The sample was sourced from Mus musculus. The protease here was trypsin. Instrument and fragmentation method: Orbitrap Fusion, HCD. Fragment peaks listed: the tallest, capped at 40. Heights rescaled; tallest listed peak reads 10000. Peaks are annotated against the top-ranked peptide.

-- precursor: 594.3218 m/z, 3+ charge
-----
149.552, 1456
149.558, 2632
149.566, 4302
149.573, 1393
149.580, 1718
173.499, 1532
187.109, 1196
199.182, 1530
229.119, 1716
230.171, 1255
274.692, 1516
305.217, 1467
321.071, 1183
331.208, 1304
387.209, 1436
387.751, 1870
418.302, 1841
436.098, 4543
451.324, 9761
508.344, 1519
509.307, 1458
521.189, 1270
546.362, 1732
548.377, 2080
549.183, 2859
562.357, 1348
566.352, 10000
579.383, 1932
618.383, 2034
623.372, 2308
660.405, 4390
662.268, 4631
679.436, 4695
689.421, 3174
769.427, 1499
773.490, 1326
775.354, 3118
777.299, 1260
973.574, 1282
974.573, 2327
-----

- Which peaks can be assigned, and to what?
  m/z 451.324: y1+ +K(tmtpro)
m/z 566.352: y2+ +D
m/z 679.436: y3+ +L
m/z 387.209: b3+ +LIC(cam)
m/z 662.268: b5+ +C(cam)D
m/z 775.354: b6+ +I
m/z 199.182: a2+
m/z 436.098: internal C(cam)C(cam)D
m/z 549.183: internal IC(cam)C(cam)D
m/z 305.217: tag ion

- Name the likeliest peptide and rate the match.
  - LIC(cam)C(cam)DILDVLDK(tmtpro) (99%)

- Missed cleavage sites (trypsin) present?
  Count: 0.

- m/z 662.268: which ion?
  m/z 662.268 is identified as b5+, representing the first 5 residues (LICCD), charge 1+.